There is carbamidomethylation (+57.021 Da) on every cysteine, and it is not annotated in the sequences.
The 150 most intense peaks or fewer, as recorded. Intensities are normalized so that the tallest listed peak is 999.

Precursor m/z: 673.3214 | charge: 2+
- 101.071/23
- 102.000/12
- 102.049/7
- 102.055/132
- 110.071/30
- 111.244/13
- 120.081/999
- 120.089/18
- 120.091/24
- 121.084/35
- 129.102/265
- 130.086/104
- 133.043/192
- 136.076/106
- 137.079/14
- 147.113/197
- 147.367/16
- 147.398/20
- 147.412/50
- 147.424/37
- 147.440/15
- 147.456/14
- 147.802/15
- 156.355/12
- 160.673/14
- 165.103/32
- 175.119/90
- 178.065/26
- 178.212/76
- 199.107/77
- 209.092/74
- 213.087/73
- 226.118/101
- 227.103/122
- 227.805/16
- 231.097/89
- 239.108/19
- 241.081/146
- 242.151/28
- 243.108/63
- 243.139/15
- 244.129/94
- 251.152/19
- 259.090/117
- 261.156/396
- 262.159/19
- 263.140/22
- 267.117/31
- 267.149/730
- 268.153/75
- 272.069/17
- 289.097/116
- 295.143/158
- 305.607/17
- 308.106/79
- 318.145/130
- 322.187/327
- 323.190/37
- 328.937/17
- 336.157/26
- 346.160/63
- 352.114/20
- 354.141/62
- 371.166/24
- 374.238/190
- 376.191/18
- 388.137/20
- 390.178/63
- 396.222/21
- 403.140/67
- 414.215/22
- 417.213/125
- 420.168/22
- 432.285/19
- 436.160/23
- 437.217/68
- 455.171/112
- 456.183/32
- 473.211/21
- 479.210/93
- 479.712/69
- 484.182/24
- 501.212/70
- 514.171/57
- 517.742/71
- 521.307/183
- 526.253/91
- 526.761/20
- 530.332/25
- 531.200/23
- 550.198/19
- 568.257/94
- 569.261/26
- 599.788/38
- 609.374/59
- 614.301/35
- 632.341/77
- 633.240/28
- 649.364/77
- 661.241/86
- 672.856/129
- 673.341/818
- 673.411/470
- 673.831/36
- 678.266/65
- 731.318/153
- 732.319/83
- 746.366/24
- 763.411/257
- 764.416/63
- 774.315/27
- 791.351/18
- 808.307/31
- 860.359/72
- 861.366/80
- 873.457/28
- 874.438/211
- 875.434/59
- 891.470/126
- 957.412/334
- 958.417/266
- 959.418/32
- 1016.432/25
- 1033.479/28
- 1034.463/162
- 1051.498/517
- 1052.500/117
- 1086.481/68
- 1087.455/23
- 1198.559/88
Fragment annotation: y1 +K (147.113) | y2 +N (261.156) | y3 +L (374.238) | y4 +F (521.307) | y5 +Q (649.364) | y6 +N (763.411) | y7 +Q (891.470) | y8 +C (1051.498) | y8 2+ (526.253) | y9 +F (1198.559) | y9 2+ (599.788) | b2 +FF (295.143) | b3 +C (455.171) | y1-H2O (129.102) | y1-NH3 (130.086) | y2-NH3 (244.129) | y5-NH3 (632.341) | y7-NH3 (874.438) | y8-NH3 (1034.463) | y8-NH3 2+ (517.742) | b6-NH3 (808.307) | a2 (267.149) | int. QN (243.108) | int. CQ (289.097) | int. FC (308.106) | int. QNQ (371.166) | int. NQF (390.178) | int. CQN (403.140) | int. FCQ (436.160) | int. CQNQ (531.200) | imm. Q (101.071) | imm. F (120.081) | imm. C(cam) (133.043) | imm. F M+1 (121.084) | y2 M+1 (262.159) | a2 M+1 (268.153) | y8 2+ M+1 (526.761) | y6 M+1 (764.416) | y7-NH3 M+1 (875.434) | y8 M+1 (1052.500)
Likeliest peptide: FFCQNQFLNK
ID confidence: very high, 99%
Formula: C62H88N16O16S; Error: -0.2 ppm; Intensity explained: 50%; Order not shown by the fragments: none
Likely co-fragmented peptide: EEEPEYMDFR, charge 2, m/z 672.77; its peaks: y1 (175.119) | b2 (259.090) | y2 (322.187) | b3 (388.137) | y3 (437.217) | y4 (568.257) | y5 (731.318) | y6 (860.359) | y7 (957.412)

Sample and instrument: Recorded for this sample: run type: standard; material: synthetic tryptic peptide pool. The instrument was Orbitrap Fusion ETD, and the fragmentation method was HCD. The sample consists of synthetic peptides.